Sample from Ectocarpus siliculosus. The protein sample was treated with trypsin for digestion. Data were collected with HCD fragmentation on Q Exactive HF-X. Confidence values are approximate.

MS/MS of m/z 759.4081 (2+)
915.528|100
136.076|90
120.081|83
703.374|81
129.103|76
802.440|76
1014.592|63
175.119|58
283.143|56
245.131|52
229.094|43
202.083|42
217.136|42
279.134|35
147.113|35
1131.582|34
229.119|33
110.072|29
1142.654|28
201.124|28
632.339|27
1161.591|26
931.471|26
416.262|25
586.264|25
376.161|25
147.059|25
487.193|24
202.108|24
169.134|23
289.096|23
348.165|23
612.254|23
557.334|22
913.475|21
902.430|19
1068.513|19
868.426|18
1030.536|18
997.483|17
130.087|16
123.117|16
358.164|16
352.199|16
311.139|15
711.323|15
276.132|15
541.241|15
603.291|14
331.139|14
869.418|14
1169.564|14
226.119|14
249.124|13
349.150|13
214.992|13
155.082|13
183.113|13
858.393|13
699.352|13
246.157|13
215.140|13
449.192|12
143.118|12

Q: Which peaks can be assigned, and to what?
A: [(175.119, "y1 +R"), (246.157, "y2 +A"), (416.262, "y4 +VA"), (632.339, "y6 +TD"), (703.374, "y7 +A"), (802.440, "y8 +V"), (915.528, "y9 +L"), (1014.592, "y10 +V"), (1142.654, "y11 +Q"), (229.094, "b3 +GGN"), (376.161, "b4 +F"), (603.291, "b6 +QV"), (487.193, "b5-17"), (586.264, "b6-17"), (699.352, "b7-17"), (348.165, "a4"), (120.081, "Imm-F")]

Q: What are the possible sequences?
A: GGNFQVLVATDVAAR
Estimated probability: 99%

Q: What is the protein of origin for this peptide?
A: RNA helicase (Esi_0104_0010, D7FGZ5), residues 419 to 433.

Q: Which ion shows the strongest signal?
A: m/z 915.528 is assigned as y9, that is, the last 9 residues (LVATDVAAR), charge 1+.

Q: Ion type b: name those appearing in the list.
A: b3, b4 and b6.